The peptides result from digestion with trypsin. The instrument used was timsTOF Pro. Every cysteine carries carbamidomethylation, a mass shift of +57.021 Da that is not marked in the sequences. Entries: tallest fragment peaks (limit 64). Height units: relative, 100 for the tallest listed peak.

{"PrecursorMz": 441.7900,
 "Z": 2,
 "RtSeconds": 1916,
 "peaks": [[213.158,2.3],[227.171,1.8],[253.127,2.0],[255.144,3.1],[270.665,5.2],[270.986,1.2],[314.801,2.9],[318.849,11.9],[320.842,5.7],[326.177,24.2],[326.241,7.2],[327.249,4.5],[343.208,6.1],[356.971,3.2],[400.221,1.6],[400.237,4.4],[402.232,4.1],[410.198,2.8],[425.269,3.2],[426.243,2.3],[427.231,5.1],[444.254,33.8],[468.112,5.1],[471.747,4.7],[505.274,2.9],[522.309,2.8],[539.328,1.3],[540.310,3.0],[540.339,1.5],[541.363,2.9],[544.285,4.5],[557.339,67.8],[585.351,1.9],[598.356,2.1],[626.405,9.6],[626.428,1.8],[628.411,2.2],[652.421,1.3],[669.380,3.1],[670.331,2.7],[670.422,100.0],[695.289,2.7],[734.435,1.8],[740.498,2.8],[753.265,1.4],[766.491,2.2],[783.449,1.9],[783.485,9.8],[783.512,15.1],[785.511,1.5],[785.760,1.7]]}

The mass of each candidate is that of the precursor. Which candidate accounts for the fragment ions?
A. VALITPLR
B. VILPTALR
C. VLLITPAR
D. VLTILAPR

Result: C, VLLITPAR. The b and y ions that match come to 1 for A, 5 for B, 7 for C and 4 for D.

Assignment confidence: firm, 99%
Marked peaks: y3 = 343.208; y4 = 444.254; y5 = 557.339; y6 = 670.422; y7 = 783.512; b2 = 213.158; b3 = 326.241; y3-NH3 = 326.177; y4-H2O = 426.243; y4-NH3 = 427.231; y5-H2O = 539.328; y5-NH3 = 540.310; y6-H2O = 652.421; y7-NH3 = 766.491